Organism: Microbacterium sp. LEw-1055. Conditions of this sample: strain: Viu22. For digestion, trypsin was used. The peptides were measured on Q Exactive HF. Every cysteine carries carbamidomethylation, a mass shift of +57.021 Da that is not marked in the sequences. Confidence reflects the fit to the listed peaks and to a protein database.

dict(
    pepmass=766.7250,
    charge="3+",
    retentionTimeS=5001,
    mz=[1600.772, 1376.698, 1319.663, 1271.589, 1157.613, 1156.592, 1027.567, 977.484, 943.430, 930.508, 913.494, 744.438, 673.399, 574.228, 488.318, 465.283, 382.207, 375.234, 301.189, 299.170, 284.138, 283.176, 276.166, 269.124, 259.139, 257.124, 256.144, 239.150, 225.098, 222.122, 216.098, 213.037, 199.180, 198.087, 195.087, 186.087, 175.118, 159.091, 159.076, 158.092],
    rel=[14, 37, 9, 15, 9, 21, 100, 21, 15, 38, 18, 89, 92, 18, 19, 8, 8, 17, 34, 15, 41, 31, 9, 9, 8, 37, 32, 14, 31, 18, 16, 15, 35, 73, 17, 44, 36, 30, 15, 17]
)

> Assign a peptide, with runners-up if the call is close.
GTGIANAISHGYEPWAGQIVTR (99%)

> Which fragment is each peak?
158.09 = y(1)-NH3, 159.08 = b(2), 159.09 = imm W, 175.12 = y(1), 186.09 = internal-AN, 195.09 = internal-HG, 198.09 = b(3)-H2O, 216.10 = b(3), 225.10 = internal-SH, 256.14 = internal-PW-CO, 257.12 = internal-ANA, 259.14 = y(2)-NH3, 276.17 = y(2), 284.14 = internal-PW, 299.17 = internal-IAN, 375.23 = y(3), 382.21 = b(5)-H2O, 488.32 = y(4), 673.40 = y(6), 744.44 = y(7), 913.49 = y(8)-NH3, 930.51 = y(8), 1027.57 = y(9), 1156.59 = y(10), 1271.59 = b(13), 1319.66 = y(11), 1376.70 = y(12), 1600.77 = y(14)